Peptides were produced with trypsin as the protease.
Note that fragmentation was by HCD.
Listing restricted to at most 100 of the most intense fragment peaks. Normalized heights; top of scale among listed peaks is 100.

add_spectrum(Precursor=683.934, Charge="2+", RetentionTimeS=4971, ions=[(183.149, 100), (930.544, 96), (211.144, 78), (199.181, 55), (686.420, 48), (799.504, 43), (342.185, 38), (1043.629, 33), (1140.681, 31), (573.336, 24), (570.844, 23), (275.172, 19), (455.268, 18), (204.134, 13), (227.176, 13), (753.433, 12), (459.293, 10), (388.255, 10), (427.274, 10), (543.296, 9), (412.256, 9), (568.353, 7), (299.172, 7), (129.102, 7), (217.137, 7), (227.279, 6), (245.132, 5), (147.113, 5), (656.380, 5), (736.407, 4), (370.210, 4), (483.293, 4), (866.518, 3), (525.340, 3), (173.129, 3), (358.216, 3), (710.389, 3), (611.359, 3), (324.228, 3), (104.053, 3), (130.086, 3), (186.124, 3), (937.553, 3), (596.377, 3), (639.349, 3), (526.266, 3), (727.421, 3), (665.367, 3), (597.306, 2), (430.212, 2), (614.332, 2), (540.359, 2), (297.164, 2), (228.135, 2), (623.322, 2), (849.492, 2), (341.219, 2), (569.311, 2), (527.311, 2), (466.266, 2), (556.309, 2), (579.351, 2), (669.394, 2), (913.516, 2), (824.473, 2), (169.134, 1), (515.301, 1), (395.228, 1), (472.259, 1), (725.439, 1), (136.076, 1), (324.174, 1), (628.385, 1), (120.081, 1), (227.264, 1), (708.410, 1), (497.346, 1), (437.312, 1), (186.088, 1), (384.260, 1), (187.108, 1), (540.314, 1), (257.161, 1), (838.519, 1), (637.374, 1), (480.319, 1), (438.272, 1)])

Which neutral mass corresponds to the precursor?
It comes to 1365.853 Da, via (m/z − 1.00728) × 2.

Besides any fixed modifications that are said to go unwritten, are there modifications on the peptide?
Nope.

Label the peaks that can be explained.
M immonium: 104.05
y1-H2O: 129.10
y1-NH3: 130.09
y1: 147.11
int IP-CO: 183.15
int NA: 186.09
y2-H2O: 186.12
y2-NH3: 187.11
a2: 199.18
y2: 204.13
int IP: 211.14
int LM-CO: 217.14
b2: 227.18
int LN: 228.14
int LM: 245.13
y3-H2O: 257.16
y3: 275.17
int LNA: 299.17
b3: 324.23
int ILN: 341.22
int PLM: 342.19
int LMI: 358.22
int NALA: 370.21
y4: 388.26
int ILNA: 412.26
b4: 437.31
int IPLM: 455.27
y5: 459.29
int MILN: 472.26
a5: 540.36
y6-NH3: 556.31
b5: 568.35
y11++: 570.84
y6: 573.34
y7-NH3: 669.39
y7: 686.42
y8: 799.50
y9-NH3: 913.52
y9: 930.54
y10: 1043.63
y11: 1140.68

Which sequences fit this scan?
  LIPLMILNALAGK - highly likely

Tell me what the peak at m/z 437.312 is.
m/z 437.312 corresponds to b4, i.e. the first 4 residues (LIPL), charge 1+.